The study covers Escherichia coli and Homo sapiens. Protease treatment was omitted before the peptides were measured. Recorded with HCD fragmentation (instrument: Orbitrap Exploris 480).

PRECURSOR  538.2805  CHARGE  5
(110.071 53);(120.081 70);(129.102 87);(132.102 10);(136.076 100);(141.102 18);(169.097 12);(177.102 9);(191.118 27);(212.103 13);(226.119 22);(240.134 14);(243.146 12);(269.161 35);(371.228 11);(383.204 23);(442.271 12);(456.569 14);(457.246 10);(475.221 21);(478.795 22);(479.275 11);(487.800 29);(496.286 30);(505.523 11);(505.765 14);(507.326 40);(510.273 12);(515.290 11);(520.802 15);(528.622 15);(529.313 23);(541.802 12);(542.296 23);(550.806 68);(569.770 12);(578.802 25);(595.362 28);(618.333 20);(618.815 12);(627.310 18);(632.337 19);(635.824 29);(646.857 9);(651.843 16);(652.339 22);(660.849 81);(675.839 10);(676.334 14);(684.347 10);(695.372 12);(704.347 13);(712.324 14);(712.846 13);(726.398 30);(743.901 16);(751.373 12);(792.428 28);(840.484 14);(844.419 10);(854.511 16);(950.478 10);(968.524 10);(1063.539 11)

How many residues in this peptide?
24 amino acid residues.

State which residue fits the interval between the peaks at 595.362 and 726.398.
The interval measures 131.036 and matches methionine (M), residue mass 131.040.

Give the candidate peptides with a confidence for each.
KELAQTTRTAYGPNGMNKMVINHL (99%)

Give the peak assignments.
[(110.071, "imm(H)"), (132.102, "y1"), (136.076, "imm(Y)"), (212.103, "int. PN"), (240.134, "b2-18"), (243.146, "int. NK"), (269.161, "y2"), (371.228, "b3"), (383.204, "y3"), (442.271, "b4"), (456.569, "y12^3"), (496.286, "y4"), (515.290, "b9^2"), (541.802, "b10-18^2"), (542.296, "b10-17^2"), (550.806, "b10^2"), (578.802, "y10^2"), (595.362, "y5"), (627.310, "y11-17^2"), (632.337, "b11^2"), (635.824, "y11^2"), (651.843, "b12-18^2"), (652.339, "b12-17^2"), (660.849, "b12^2"), (675.839, "y12-17^2"), (676.334, "y12-17^2+i"), (684.347, "y12^2"), (704.347, "y13-17^2"), (726.398, "y6"), (968.524, "y8")]

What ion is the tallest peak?
For m/z 136.076, the assignment is imm(Y): the immonium ion of tyrosine.

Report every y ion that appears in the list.
y1, y2, y3, y4, y5, y6, y8, y10, y11 and y12.